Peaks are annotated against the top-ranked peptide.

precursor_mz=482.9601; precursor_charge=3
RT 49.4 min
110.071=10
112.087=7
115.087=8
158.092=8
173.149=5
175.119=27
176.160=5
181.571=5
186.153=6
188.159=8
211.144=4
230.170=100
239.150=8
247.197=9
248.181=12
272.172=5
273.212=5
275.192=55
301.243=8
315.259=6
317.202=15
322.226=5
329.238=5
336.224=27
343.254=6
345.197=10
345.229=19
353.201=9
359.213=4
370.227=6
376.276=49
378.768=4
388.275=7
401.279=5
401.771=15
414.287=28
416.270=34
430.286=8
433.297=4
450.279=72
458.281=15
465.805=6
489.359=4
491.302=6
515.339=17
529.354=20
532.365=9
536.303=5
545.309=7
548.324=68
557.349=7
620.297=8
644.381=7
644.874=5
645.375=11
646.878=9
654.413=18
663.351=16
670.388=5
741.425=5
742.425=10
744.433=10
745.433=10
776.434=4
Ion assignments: y1 +K[TMT6plex] at 376.276, y2 +D at 491.302, y3 +G at 548.324, y4 +D at 663.351, y5 +L at 776.434, b1 +[TMT6plex]-S at 317.202, b2 +V at 416.270, b3 +V at 515.339, b4++ +R at 336.224, b6++ +LD at 450.279, b8++ +GD at 536.303, b4-NH3 at 654.413, a2 at 388.275, immonium R-NH3 at 112.087, cleaved tag at 230.170
Best hit: [TMT6plex]-SVVRLDGDK[TMT6plex] 99%
PTMs: a TMT 6/10/11-plex tag on the N-terminus and a TMT 6/10/11-plex tag on K9; Chemical formula: C57[13C]8H113N15[15N]2O19; Monoisotopic mass: 1445.8608 Da; Error: -1.6 ppm; Cleavages seen: 8 of 8; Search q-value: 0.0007; Protein match: Fatty acid-binding protein, brain (Fabp7, P51880); Position in protein: 83-91; Stretches of unproven order: none

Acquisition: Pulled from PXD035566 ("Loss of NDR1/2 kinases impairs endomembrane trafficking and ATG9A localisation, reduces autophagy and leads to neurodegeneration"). The sample was prepared from Mus musculus. The sample: strain: C57BL/6J background; material: hippocampus; time: postnatal day 20; extract: total proteome (phospho-enrichment flow-through), high-pH reversed-phase fraction; tmt mix: 5 control and 5 Ndr1/2 double knockout hippocampi; fraction: high-pH fraction 4. Digestion of the proteins employed trypsin. Acquired on Orbitrap Eclipse with HCD.